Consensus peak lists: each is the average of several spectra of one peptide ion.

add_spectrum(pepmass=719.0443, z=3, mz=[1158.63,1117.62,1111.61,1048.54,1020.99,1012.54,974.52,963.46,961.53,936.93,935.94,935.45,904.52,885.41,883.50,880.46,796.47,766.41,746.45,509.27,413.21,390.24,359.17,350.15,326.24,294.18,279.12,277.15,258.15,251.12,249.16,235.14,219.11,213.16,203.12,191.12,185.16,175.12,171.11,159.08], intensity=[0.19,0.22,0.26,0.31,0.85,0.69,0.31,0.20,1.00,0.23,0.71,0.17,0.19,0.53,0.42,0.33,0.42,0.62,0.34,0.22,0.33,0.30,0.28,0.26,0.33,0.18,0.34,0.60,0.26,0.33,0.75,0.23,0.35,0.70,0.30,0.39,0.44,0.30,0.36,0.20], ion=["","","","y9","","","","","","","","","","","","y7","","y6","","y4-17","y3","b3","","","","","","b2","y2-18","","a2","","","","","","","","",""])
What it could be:
* YLLLQQFSNPANPE[+14.0157]IHEK, probability 90%
Calculated monoisotopic mass: 2154.1110 Da | Intensity explained: 24% | From protein: Cysteine synthase A (cysK, P0ABK5)

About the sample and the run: Sample: Escherichia coli. Fragmented using HCD.